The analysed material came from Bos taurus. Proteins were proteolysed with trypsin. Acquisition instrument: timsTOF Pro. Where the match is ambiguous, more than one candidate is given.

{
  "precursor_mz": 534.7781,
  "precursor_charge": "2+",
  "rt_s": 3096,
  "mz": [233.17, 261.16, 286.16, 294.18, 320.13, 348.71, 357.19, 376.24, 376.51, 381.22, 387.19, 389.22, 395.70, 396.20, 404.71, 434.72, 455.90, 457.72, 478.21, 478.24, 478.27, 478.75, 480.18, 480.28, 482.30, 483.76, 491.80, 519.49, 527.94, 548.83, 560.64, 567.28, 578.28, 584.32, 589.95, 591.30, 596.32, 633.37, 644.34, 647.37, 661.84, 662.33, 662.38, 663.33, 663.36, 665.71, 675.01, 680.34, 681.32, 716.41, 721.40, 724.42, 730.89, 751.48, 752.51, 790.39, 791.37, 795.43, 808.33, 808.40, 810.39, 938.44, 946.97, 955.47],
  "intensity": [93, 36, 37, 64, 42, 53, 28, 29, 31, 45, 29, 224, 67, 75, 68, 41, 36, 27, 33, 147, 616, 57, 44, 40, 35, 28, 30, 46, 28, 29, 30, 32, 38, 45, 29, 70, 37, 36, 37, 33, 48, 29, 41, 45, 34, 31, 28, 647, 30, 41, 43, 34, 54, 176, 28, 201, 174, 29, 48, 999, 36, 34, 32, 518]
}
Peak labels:
- y2, 294.18
- y3, 381.22
- y4, 478.27
- y5, 680.34
- y6, 808.40
- y6++, 404.71
- y7, 955.47
- y7++, 478.24
- b2, 261.16
- b3, 389.22
- b4, 591.30
- y5-H2O, 662.33
- y6-H2O, 790.39
- y6-NH3, 791.37
- y6-H2O++, 395.70
- y6-NH3++, 396.20
- y7-NH3, 938.44
- a2, 233.17
- internal-FQW(ox), 478.21
Peptide candidates:
1. IFQW(ox)PSFK (prob. 90%)
Mods: oxidation on W4 | Mass error: -2.2 ppm | From protein: Pregnancy zone protein (LOC506828, F1MJK3) | Location: 170-177 | Organism: Bos taurus | Neutral mass: 1067.542 Da